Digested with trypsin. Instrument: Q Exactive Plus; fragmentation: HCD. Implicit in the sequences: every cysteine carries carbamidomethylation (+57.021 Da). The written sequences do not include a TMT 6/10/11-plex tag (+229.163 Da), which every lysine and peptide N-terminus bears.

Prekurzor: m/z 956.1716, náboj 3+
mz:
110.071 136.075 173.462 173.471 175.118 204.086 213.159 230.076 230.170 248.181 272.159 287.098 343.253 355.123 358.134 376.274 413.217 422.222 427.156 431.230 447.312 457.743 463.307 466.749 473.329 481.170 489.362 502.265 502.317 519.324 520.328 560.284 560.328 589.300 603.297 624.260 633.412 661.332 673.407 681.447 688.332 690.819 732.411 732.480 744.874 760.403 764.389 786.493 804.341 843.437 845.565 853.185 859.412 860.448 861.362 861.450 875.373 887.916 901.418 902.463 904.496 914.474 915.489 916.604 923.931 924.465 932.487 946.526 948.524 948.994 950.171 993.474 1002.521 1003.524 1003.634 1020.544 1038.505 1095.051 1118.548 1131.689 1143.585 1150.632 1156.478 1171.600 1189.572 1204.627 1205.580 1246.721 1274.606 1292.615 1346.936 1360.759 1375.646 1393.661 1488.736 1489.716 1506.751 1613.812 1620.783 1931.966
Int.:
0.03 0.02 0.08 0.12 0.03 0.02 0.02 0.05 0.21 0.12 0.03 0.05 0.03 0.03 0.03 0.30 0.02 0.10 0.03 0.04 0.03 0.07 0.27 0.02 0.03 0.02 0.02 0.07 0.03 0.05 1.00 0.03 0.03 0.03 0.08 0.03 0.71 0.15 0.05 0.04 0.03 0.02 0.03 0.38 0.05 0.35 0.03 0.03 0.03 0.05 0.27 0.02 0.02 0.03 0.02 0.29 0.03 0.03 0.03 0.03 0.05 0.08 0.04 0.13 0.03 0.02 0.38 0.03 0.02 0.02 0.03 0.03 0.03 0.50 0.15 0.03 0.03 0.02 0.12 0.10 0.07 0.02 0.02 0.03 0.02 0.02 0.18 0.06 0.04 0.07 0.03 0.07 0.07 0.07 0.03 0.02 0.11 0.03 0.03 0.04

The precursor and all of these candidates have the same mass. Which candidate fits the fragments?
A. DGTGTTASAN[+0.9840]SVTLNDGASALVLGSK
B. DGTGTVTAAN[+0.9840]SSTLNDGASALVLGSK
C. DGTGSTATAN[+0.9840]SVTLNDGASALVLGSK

It's B: DGTGTVTAAN[+0.9840]SSTLNDGASALVLGSK. Looking at matched b and y ions, we get 18 for A, 24 for B and 17 for C.

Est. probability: 0.99
Peak assignments: y1+ (376.274), y2+ (463.307), y3+ (520.328), y4+ (633.412), y5+ (732.480), y6+ (845.565), y7+ (916.604), y8+ (1003.634), y8++ (502.317), y10+ (1131.689), y11+ (1246.721), y12+ (1360.759), b4+ (560.284), b5+ (661.332), b6+ (760.403), b7+ (861.450), b8+ (932.487), b9+ (1003.524), b10+ (1118.548), b11+ (1205.580), b12+ (1292.615), b13+ (1393.661), b14+ (1506.751), b15+ (1620.783), b7-H2O+ (843.437), b8-H2O+ (914.474), b12-H2O+ (1274.606), b13-H2O+ (1375.646), b14-H2O+ (1488.736), b14-NH3+ (1489.716), a6+ (732.411), a8+ (904.496), p-H2O+++ (950.171), int LV (213.159), int ND (230.076), int VTA (272.159), int NDG (287.098), int NDGA (358.134), whole tag (230.170)